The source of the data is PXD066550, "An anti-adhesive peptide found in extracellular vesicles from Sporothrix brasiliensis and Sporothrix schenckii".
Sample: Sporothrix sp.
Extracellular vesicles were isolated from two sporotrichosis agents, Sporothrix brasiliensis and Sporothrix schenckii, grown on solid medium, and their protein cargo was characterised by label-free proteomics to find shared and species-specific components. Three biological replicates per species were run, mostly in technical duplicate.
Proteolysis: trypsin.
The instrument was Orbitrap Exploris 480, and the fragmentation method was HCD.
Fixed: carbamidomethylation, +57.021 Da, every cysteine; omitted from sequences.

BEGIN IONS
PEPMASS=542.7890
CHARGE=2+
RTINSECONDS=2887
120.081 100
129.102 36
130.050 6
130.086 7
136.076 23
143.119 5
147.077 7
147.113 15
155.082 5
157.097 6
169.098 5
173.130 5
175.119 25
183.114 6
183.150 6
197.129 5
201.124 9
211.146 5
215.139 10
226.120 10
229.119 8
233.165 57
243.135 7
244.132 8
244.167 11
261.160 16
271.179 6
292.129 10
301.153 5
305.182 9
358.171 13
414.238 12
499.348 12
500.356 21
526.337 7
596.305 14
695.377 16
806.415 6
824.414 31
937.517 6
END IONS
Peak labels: 147.11 is y1+, 305.18 is y3+, 596.31 is y5+, 695.38 is y6+, 824.41 is y7+, 261.16 is b2+, 129.10 is y1-H2O+, 130.09 is y1-NH3+, 233.17 is a2+, 201.12 is int EV-CO, 215.14 is int LE-CO, 229.12 is int EV, 243.14 is int LE, 292.13 is int YQ, 120.08 is Imm-F, 136.08 is Imm-Y
Peptide call: FLEVYQASK, confident
Calculated mass: 1083.5601 Da
Precursor mass error: +3.1 ppm
Bond coverage: 5 of 8
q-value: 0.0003